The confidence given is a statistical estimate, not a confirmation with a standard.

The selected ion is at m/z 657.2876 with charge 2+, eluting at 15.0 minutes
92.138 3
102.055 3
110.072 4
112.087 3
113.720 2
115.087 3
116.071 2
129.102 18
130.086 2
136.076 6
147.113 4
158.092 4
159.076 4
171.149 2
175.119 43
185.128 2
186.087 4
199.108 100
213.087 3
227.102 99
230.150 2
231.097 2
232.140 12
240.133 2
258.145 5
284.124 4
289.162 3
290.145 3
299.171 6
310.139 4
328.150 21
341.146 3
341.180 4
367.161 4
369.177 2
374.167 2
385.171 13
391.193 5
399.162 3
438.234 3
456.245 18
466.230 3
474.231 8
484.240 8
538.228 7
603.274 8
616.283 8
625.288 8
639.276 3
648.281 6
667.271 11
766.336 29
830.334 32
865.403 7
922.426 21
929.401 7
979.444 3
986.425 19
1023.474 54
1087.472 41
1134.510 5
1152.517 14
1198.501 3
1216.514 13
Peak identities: {"y_1": 175.119, "y_2": 290.145, "y_3": 391.193, "y_4": 538.228, "y_5": 667.271, "y_6": 830.334, "y_7": 929.401, "y_8": 986.425, "y_9": 1087.472, "y_10": 1216.514, "b_2": 227.102, "b_3": 328.150, "b_4": 385.171, "b_5": 484.240, "y_1-NH3": 158.092, "y_3-NH3": 374.167, "y_4-CH4SO": 474.231, "y_5-CH4SO": 603.274, "y_6-CH4SO": 766.336, "y_7-CH4SO": 865.403, "y_8-CH4SO": 922.426, "y_9-CH4SO": 1023.474, "y_10-CH4SO": 1152.517, "y_10-H2O": 1198.501, "b_3-H2O": 310.139, "b_4-H2O": 367.161, "b_5-H2O": 466.230, "a_2": 199.108, "a_5": 456.245, "precursor-CH4SO^2": 625.288, "precursor-H2O^2": 648.281, "TG internal": 159.076, "ET-H2O internal": 213.087, "ET internal": 231.097, "TGV-H2O internal": 240.133, "TGV internal": 258.145, "Imm-E": 102.055, "Imm-R-NH3": 112.087, "Imm-Y": 136.076}
Call: PETGVYEM[Oxidation]TDR
Assignment confidence: almost certain, 99%
Close rivals: none
Theoretical neutral mass: 1312.5605 Da | Precursor error: +0.1 ppm | From protein: Protein translocase subunit SecD (secD, A3DDV9) | Order not shown by the fragments: none

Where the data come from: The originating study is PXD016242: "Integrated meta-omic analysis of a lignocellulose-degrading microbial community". Protease used: trypsin. Spectra were acquired by HCD fragmentation; the instrument was Q Exactive.